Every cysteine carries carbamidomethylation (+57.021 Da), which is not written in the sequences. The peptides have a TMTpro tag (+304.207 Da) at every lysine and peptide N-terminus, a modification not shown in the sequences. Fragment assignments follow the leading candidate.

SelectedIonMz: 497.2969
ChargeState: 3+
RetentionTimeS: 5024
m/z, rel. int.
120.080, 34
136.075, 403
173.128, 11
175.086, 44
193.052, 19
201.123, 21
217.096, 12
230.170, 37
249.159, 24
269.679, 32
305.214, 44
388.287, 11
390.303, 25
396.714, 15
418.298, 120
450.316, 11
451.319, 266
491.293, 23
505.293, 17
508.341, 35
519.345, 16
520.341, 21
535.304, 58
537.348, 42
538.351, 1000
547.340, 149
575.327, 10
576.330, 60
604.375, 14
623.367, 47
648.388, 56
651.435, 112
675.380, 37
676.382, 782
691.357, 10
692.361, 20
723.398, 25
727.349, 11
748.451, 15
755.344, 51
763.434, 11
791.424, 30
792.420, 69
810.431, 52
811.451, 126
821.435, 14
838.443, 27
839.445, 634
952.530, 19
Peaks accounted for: 538.351 = y_2, 676.382 = b_3, 839.445 = b_4, 136.075 = imm. Y, 451.319 = y_1, 547.340 = b_2, 811.451 = a_4, 418.298 = b_1, 651.435 = y_3, 648.388 = a_3, 305.214 = whole tag, 269.679 = y_2++, 390.303 = a_1, 491.293 = precursor-H2O+++, 201.123 = int(IS), 520.341 = y_2-H2O, 952.530 = b_5, 519.345 = a_2, 821.435 = b_4-H2O, 173.128 = int(IS-CO)
Best candidate: IEEYISK
Confidence: very likely
Not ruled out: LEEYISK - long shot
The I/L forms fit the peaks equally well.
Chemical formula: C56[13C]14H114N10[15N]4O20
Error: +0.3 ppm
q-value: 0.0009
Order not fixed by the main ion series: none

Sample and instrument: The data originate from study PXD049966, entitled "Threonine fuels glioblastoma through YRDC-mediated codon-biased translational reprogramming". The sample comes from Homo sapiens. Sample conditions: strain: GSC456; material: glioblastoma stem cells; health: glioblastoma; fraction: 04. The protein sample was treated with trypsin for digestion. How were the spectra acquired? On Orbitrap Fusion Lumos, using HCD.